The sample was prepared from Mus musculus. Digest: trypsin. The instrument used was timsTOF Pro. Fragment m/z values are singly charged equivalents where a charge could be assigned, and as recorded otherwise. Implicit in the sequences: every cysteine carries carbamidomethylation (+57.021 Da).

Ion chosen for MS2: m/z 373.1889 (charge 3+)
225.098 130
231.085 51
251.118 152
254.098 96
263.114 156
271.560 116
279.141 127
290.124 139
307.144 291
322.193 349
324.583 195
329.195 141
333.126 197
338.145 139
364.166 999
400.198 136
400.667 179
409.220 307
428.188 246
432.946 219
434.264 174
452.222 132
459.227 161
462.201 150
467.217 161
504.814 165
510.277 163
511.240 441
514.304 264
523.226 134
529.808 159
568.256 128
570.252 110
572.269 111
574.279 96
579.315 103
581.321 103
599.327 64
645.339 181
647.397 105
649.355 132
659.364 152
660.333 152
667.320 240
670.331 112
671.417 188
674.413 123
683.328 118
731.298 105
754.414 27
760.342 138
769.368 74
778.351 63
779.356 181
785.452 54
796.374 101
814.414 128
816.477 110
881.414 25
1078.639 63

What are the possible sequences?
LAHEVGFGCK 0.99

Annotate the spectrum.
[(307.14, "y2"), (364.17, "y3"), (511.24, "y4"), (568.26, "y5"), (667.32, "y6"), (796.37, "y7"), (467.22, "y8^2"), (322.19, "b3"), (778.35, "y7-H2O"), (338.15, "int. AHE")]

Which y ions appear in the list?
y2, y3, y4, y5, y6, y7 and y8.

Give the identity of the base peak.
The signal at m/z 364.166 corresponds to y3, namely the last 3 residues (GCK), charge 1+.

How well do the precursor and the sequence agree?
By calculation the m/z is 373.1868, which means an error of +5.6 ppm.

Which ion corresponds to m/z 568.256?
The ion y5 gives the peak at m/z 568.256; it corresponds to the last 5 residues (GFGCK), charge 1+.